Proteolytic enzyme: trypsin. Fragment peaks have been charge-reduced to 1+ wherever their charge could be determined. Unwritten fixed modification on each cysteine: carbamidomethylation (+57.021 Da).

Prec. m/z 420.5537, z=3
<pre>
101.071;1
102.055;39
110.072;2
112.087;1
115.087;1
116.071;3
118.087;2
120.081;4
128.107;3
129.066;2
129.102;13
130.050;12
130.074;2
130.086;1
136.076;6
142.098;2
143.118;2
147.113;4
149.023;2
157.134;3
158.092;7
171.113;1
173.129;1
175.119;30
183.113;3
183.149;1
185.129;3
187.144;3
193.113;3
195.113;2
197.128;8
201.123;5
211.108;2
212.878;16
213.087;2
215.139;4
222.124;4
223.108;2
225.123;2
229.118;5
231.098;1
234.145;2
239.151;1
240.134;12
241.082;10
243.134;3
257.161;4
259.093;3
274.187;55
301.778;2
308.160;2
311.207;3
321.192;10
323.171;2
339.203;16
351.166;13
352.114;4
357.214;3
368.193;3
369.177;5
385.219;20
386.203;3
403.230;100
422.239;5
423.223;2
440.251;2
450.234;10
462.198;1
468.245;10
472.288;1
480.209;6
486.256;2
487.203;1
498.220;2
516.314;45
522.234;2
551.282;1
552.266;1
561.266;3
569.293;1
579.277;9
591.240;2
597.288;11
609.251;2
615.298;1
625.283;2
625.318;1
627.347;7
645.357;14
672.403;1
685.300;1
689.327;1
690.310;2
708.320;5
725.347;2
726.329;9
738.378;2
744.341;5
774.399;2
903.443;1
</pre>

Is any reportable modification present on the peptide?
Yes. Modification list: deamidation on Q1.

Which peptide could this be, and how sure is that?
#1 Q[Deamidated]KVEEEIEVR	98%

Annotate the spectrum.
| m/z | ion |
|---|---|
| 175.119 | y1 +R |
| 274.187 | y2 +V |
| 403.230 | y3 +E |
| 516.314 | y4 +I |
| 645.357 | y5 +E |
| 774.399 | y6 +E |
| 903.443 | y7 +E |
| 357.214 | b3 +Q[Deamidated]KV |
| 486.256 | b4 +E |
| 615.298 | b5 +E |
| 744.341 | b6 +E |
| 158.092 | y1-NH3 |
| 257.161 | y2-NH3 |
| 385.219 | y3-H2O |
| 386.203 | y3-NH3 |
| 193.113 | y3-H2O++ |
| 627.347 | y5-H2O |
| 240.134 | b2-H2O |
| 339.203 | b3-H2O |
| 468.245 | b4-H2O |
| 597.288 | b5-H2O |
| 726.329 | b6-H2O |
| 102.055 | a1 |
| 201.123 | internal-VE-CO |
| 211.108 | internal-VE-H2O |
| 215.139 | internal-EI-CO |
| 225.123 | internal-EI-H2O |
| 229.118 | internal-VE |
| 231.098 | internal-EE-CO |
| 241.082 | internal-EE-H2O |
| 243.134 | internal-EI |
| 259.093 | internal-EE |
| 487.203 | internal-VEEE |
| 112.087 | imm. R-NH3 |

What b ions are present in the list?
b3, b4, b5 and b6.